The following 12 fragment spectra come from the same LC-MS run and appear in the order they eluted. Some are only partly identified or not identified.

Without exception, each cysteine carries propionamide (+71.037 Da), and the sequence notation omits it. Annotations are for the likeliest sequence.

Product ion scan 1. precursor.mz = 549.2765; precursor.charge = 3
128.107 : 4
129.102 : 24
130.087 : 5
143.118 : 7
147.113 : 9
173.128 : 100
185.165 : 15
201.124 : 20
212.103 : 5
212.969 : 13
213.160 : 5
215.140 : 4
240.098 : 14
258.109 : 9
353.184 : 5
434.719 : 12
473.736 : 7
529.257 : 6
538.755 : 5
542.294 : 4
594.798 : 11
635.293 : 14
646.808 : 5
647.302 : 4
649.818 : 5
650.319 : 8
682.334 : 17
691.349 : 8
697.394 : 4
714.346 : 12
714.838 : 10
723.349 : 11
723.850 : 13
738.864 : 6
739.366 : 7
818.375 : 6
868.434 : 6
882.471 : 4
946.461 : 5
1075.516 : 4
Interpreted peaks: 147.113 is y1, 542.294 is y5, 818.375 is y7, 946.461 is y8, 473.736 is y8(2+), 1075.516 is y9, 594.798 is y10(2+), 723.349 is y12(2+), 201.124 is b2, 129.102 is y1-H2O, 130.087 is y1-NH3, 882.471 is y8-CH4SO, 529.257 is y9-H2O(2+), 649.818 is y11-H2O(2+), 650.319 is y11-NH3(2+), 691.349 is y12-CH4SO(2+), 714.346 is y12-H2O(2+), 714.838 is y12-NH3(2+), 682.334 is b6-H2O, 173.128 is a2, 240.098 is int. EQ-H2O, 258.109 is int. EQ, 723.850 is y12(2+) 13C
Top hit: SIEQLEKEM[Oxidation]LN[Ammonia-loss]GQK
Confidence: low, 50%
Other possibilities: SIEQLEKEM[Oxidation]LNGQ[Ammonia-loss]K - very low, 25%

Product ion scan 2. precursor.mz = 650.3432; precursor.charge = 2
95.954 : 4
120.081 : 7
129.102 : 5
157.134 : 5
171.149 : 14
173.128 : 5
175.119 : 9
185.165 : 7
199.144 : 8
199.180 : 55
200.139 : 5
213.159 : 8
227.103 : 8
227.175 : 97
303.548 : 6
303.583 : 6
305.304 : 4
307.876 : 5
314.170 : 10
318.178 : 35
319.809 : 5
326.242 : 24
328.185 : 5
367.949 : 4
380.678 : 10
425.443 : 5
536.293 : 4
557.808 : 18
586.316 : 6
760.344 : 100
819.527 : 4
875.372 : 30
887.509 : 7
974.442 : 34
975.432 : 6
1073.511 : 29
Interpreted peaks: 175.119 is y1, 318.178 is y2, 760.344 is y6, 380.678 is y6(2+), 875.372 is y7, 974.442 is y8, 1073.511 is y9, 227.175 is b2, 326.242 is b3, 199.180 is a2, 171.149 is int. VV-CO, 185.165 is int. LV-CO, 199.144 is int. VV, 213.159 is int. LV, 227.103 is int. PE, 314.170 is int. VVD
Top hit: LLVVDPETDE[Methyl]R
Confidence: high, 90%
Formula: C56H94N14O21; Residues whose order the peaks leave open: P6-D9

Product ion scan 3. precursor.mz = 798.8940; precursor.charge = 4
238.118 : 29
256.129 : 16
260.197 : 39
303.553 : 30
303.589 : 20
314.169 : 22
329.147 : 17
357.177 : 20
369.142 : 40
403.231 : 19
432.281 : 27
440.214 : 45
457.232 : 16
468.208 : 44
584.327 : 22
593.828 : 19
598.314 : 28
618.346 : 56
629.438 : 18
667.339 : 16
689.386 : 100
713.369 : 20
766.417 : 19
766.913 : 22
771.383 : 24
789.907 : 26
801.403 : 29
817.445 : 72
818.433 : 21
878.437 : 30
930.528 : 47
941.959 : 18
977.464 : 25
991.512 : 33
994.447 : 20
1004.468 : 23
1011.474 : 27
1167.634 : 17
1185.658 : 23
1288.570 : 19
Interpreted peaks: 260.197 is y2, 432.281 is y4, 618.346 is y6, 689.386 is y7, 817.445 is y8, 930.528 is y9, 1185.658 is y12, 329.147 is b3, 598.314 is b6, 1167.634 is y12-H2O, 584.327 is y12-H2O(2+), 941.959 is y18-NH3(2+), 991.512 is y19-NH3(2+), 369.142 is b4-NH3, 468.208 is b5-NH3, 667.339 is b7-H2O, 1011.474 is b10-H2O, 994.447 is b18-H2O(2+), 238.118 is int. PGT-H2O, 256.129 is int. PGT, 357.177 is int. AEGV
Top hit: QAEGVLSSQEYVLSHTEM[Oxidation]PGTLQAADATIK selected as M+2
Confidence: high, 85%
Formula: C136H220N36O50S; Residues whose order the peaks leave open: Q1-E3, G4-L6, S7-M18, P19-T21, A25-D26, A27-T28, I29-K30

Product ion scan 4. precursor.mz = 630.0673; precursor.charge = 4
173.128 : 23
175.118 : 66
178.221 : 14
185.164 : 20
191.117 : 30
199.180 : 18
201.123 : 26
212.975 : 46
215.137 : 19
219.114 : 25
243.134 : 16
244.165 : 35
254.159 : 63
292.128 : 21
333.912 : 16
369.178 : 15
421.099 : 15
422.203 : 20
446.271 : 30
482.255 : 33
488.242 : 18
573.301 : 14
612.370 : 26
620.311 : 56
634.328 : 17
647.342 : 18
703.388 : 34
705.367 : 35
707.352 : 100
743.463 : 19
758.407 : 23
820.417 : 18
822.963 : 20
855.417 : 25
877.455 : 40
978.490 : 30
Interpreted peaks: 175.118 is y1, 446.271 is y4, 620.311 is y5, 707.352 is y6, 877.455 is y8, 978.490 is y9, 612.370 is b6, 369.178 is b4-NH3, 482.255 is b5-NH3, 758.407 is b7-NH3, 173.128 is int. IS-CO, 201.123 is int. IS, 215.137 is int. TL, 292.128 is int. YQ
Top hit: QTGVLLYQAYGQSETGISCGTLR selected as M+1
Confidence: high, 90%
Formula: C108H174N30O37S; Residues whose order the peaks leave open: Q1-L6, Y7-E14, G16-I17, G20-L22

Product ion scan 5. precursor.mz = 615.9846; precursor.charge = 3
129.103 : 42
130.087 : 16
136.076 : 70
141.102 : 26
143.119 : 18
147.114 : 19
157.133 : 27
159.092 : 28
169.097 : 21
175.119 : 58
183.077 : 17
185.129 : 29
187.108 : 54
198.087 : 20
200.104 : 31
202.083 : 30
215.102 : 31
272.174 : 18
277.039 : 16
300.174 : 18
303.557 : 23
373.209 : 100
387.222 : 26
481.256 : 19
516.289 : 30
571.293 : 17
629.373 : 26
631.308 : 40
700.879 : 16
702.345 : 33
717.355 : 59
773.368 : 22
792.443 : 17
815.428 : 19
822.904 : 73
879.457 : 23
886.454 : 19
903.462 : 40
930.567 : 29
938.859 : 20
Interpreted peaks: 147.114 is y1, 373.209 is y3, 187.108 is y3(2+), 717.355 is y6, 903.462 is y8, 185.129 is b2, 631.308 is b5, 702.345 is b6, 815.428 is b7, 129.103 is y1-H2O, 130.087 is y1-NH3, 822.904 is y14-NH3(2+), 157.133 is a2, 159.092 is immonium W
Top hit: LAEW[Dioxidation]VAIQSVSAWPEK
Confidence: high, 85%
Formula: C85H128N20O26; Residues whose order the peaks leave open: L1-A2, E3-V5, S9-V10, S11-W13, P14-E15

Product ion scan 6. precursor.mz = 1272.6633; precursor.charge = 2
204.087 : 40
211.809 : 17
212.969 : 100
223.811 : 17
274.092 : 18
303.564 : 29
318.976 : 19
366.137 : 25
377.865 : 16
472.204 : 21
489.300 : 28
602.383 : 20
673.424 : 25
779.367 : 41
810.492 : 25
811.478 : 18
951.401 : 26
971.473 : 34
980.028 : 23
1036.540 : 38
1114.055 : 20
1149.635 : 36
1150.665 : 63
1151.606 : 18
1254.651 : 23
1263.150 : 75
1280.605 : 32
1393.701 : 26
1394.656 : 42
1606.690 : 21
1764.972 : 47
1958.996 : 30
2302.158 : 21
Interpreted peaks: 489.300 is y5, 602.383 is y6, 673.424 is y7, 810.492 is y8, 472.204 is b4, 779.367 is b7, 951.401 is b9, 1263.150 is precursor-NH3(2+)
Top hit: INEDIGHGDLSELPELHALTAGLK selected as M+2
Confidence: high, 90%
Formula: C111H180N30O38; Residues whose order the peaks leave open: I1-D4, I5-H7, G8-D9, L10-L16, T20-K24

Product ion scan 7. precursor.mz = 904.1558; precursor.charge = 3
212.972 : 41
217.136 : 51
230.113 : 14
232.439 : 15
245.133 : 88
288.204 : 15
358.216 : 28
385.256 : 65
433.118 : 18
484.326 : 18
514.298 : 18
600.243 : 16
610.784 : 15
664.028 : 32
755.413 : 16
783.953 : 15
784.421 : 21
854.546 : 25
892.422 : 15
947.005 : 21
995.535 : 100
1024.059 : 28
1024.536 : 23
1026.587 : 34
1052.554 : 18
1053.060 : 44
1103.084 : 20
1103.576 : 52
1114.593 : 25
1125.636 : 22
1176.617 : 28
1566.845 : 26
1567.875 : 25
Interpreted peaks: 288.204 is y2, 385.256 is y3, 484.326 is y4, 854.546 is y7, 1026.587 is y9, 755.413 is y14(2+), 1566.845 is y15, 783.953 is y15(2+), 947.005 is y18(2+), 995.535 is y19(2+), 1024.059 is y20(2+), 1052.554 is y21(2+), 1103.084 is y22(2+), 1176.617 is y23(2+), 245.133 is b2, 358.216 is b3, 217.136 is a2, 230.113 is int. TQ, 1053.060 is y21(2+) 13C, 1103.576 is y22(2+) 13C
Top hit: IMLFTGGPPTQGPGMVVGDELKVPIR selected as M+1
Confidence: very high, 99%
Formula: C122H201N31O34S2; Residues whose order the peaks leave open: I1-M2, P9-Q11, P13-V17, G18-D19, E20-K22, I25-R26

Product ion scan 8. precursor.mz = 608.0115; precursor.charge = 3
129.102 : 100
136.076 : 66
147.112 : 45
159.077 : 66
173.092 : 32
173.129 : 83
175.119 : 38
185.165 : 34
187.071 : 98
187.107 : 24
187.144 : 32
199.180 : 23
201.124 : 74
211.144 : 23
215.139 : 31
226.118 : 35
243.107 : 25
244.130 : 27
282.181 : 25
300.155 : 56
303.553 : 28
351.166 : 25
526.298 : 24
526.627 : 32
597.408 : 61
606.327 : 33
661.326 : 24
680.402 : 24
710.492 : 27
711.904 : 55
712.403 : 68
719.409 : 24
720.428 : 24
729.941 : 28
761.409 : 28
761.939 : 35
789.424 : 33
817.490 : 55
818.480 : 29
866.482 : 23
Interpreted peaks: 147.112 is y1, 606.327 is y5, 719.409 is y6, 866.482 is y7, 711.904 is y12(2+), 187.071 is b2, 300.155 is b3, 129.102 is y1-H2O, 159.077 is a2, 712.403 is y12(2+) 13C
Top hit: GELVTVLDKFLIQAM[Oxidation]K selected as M+1
Confidence: high, 90%
Formula: C83H141N19O24S; Residues whose order the peaks leave open: G1-E2, T5-K9, I12-M15

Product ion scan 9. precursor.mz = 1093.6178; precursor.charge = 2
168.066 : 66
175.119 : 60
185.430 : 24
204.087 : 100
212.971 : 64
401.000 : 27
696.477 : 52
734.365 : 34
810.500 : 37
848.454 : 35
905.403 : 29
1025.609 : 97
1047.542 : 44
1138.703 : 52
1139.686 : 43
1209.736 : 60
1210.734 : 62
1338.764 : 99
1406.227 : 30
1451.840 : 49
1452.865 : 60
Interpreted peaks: 175.119 is y1, 696.477 is y6, 1025.609 is y9, 1138.703 is y10, 1209.736 is y11, 1338.764 is y12, 1451.840 is y13, 734.365 is b6, 1047.542 is b9, 1210.734 is y11 13C
Top hit: KFESEILEAISQNPVVIIR selected as M+1
Confidence: high, 90%
Formula: C99H165N25O30; Residues whose order the peaks leave open: K1-I6, S11-N13, P14-I18

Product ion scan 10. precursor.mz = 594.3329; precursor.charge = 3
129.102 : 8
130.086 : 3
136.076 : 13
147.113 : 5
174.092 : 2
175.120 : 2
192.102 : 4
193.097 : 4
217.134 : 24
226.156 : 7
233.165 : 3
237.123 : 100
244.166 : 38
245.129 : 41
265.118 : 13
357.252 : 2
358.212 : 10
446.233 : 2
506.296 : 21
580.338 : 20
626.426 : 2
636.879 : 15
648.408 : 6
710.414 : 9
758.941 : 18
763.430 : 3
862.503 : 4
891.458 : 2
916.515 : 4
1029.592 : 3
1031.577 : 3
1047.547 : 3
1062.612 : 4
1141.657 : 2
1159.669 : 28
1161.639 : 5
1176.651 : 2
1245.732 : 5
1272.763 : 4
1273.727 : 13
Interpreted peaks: 147.113 is y1, 244.166 is y2, 357.252 is y3, 626.426 is y6, 763.430 is y7, 862.503 is y8, 1062.612 is y10, 1159.669 is y11, 580.338 is y11(2+), 1272.763 is y12, 636.879 is y12(2+), 710.414 is y13(2+), 758.941 is y14(2+), 506.296 is y14(3+), 265.118 is b2, 129.102 is y1-H2O, 130.086 is y1-NH3, 226.156 is y2-H2O, 1141.657 is y11-H2O, 237.123 is a2, 217.134 is int. PF-CO, 245.129 is int. PF, 358.212 is int. PFL, 136.076 is immonium Y
Top hit: TYPFLPTVVDGVLLPK with a sodium ion in place of a proton (+21.982 Da); the site is not settled
Confidence: high, 90%

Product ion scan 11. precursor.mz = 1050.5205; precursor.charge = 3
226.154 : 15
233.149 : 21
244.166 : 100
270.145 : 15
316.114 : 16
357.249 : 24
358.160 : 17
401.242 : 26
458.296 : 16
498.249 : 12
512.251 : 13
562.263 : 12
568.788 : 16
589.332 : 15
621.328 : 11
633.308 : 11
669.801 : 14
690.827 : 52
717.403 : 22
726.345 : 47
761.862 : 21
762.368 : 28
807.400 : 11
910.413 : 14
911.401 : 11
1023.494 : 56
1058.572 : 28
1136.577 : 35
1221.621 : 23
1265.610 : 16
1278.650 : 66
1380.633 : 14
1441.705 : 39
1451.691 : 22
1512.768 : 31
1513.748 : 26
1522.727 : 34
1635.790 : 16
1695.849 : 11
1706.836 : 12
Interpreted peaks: 244.166 is y2, 357.249 is y3, 458.296 is y4, 589.332 is y5, 717.403 is y6, 1058.572 is y9, 1221.621 is y10, 1278.650 is y11, 1441.705 is y12, 1512.768 is y13, 621.328 is b6, 910.413 is b8, 1023.494 is b9, 512.251 is b9(2+), 1136.577 is b10, 568.788 is b10(2+), 1265.610 is b11, 633.308 is b11(2+), 1380.633 is b12, 690.827 is b12(2+), 1451.691 is b13, 726.345 is b13(2+), 1522.727 is b14, 761.862 is b14(2+), 1635.790 is b15, 1706.836 is b16, 226.154 is y2-H2O, 316.114 is int. EDA, 358.160 is int. IED, 762.368 is b14(2+) 13C
Top hit: ADIIHACDIIEDAAIAYGYNNIQMTLPK selected as M+2
Confidence: very high, 99%
Formula: C139H219N35O44S2; Residues whose order the peaks leave open: A1-A6, C7-D8, N20-I22, P27-K28

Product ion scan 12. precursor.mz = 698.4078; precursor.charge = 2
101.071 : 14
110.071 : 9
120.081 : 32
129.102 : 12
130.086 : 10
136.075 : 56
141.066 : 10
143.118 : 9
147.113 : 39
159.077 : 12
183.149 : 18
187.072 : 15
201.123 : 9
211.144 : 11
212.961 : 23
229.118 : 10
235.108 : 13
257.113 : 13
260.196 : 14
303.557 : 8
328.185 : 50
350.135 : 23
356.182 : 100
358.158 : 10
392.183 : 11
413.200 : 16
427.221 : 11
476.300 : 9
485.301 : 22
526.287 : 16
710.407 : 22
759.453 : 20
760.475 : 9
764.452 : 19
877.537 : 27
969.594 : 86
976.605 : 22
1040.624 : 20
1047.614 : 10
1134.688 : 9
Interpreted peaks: 147.113 is y1, 260.196 is y2, 759.453 is y7, 969.594 is y9, 485.301 is y9(2+), 1040.624 is y10, 257.113 is b2, 356.182 is b3, 427.221 is b4, 129.102 is y1-H2O, 130.086 is y1-NH3, 476.300 is y9-H2O(2+), 229.118 is a2, 328.185 is a3, 183.149 is int. PI-CO, 201.123 is int. IS, 211.144 is int. PI, 413.200 is int. PISD, 526.287 is int. PISDI
Top hit: [Formyl]-LDVAPISDIIAIK
Confidence: high, 85%
Formula: C64H110N14O20; Residues whose order the peaks leave open: L1-D2, P5-I6, S7-A11

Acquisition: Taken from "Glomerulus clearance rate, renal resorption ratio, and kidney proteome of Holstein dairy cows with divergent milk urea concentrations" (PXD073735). Organism(s): Bos taurus. The sample: strain: German Holstein; material: kidney cortex and medulla; medium: total mixed ration, 15% crude protein. Protease: trypsin. Acquisition was done on Q Exactive HF.